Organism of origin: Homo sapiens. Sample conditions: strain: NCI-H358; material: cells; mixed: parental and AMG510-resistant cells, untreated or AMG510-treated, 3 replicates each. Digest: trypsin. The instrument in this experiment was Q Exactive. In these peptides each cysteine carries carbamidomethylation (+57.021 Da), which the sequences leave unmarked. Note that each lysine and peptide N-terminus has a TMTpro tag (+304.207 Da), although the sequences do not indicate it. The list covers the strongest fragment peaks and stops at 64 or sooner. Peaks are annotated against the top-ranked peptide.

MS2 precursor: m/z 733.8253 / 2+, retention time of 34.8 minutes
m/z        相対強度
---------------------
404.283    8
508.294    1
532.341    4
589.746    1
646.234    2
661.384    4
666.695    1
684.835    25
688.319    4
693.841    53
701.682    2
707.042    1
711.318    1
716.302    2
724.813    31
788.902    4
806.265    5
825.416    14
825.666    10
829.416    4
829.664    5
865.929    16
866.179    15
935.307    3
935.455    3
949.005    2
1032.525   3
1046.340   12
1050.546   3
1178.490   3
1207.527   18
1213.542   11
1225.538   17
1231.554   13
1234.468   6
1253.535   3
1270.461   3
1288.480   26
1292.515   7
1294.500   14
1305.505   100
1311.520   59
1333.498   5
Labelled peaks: 404.283 (b1); 532.341 (b2); 646.234 (y4); 661.384 (b3); 684.835 (p-H3PO4++); 724.813 (p-H2O++); 806.265 (y5); 935.307 (y6); 935.455 (b5); 1046.340 (y7-NH3); 1178.490 (b6)
Potential peptides: {"VQECNY(+79.97)NR": "99%"}
Chemical formula: C51[13C]7H93N16[15N]2O22PS; Calculated mass: 1465.6346 Da; Precursor error: +1.0 ppm; Intensity explained: 19%; Backbone bonds with an ion: 6 of 7; Protein match: Plakophilin-4 (PKP4, Q99569); Position in protein: 489-496; Neutral mass: 1465.636 Da